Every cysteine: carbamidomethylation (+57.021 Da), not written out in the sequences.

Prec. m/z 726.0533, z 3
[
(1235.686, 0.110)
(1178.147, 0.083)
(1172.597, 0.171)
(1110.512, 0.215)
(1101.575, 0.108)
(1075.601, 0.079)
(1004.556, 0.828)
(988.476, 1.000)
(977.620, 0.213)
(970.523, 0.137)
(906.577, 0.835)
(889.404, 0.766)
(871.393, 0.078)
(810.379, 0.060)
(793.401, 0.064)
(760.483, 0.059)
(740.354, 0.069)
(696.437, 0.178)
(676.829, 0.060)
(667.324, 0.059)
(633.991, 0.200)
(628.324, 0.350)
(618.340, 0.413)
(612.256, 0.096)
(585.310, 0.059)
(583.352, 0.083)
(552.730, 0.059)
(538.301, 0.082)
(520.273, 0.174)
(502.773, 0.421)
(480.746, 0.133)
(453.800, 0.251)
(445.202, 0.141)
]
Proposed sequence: FTKPQDGDVIAPLIT(ph)PQKK
Match confidence: probable, 90%
Mods: phosphorylation on T15 | Elemental formula: C96H159N24O31P | Monoisotopic mass: 2175.1341 Da | Precursor mass error: +1.8 ppm | Explained intensity: 69% | Cleavages seen: 4 of 18 | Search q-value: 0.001 | Source protein: Deoxynucleoside triphosphate triphosphohydrolase SAMHD1 (SAMHD1, Q9Y3Z3) | Protein's organism: Homo sapiens | Measured neutral mass: 2175.138 Da | Order not fixed by the main ion series: F1-D8, P12-K19
Assigned peaks:
[
(1235.686, 0.110) unknown
(1178.147, 0.083) unknown
(1172.597, 0.171) b11+
(1110.512, 0.215) unknown
(1101.575, 0.108) b10+
(1075.601, 0.079) y9+
(1004.556, 0.828) y8+
(988.476, 1.000) b9+
(977.620, 0.213) y9-H3PO4+
(970.523, 0.137) unknown
(906.577, 0.835) y8-H3PO4+
(889.404, 0.766) b8+
(871.393, 0.078) b8-H2O+
(810.379, 0.060) unknown
(793.401, 0.064) unknown
(760.483, 0.059) unknown
(740.354, 0.069) unknown
(696.437, 0.178) y6-H3PO4+
(676.829, 0.060) unknown
(667.324, 0.059) unknown
(633.991, 0.200) unknown
(628.324, 0.350) unknown
(618.340, 0.413) unknown
(612.256, 0.096) unknown
(585.310, 0.059) b5-NH3+
(583.352, 0.083) y5-H3PO4+
(552.730, 0.059) unknown
(538.301, 0.082) y9++
(520.273, 0.174) unknown
(502.773, 0.421) y8++
(480.746, 0.133) unknown
(453.800, 0.251) y8-H3PO4++
(445.202, 0.141) b8++
]

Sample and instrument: The biological material was derived from Homo sapiens. Protease for the digest: trypsin. The peptides were measured on Q Exactive.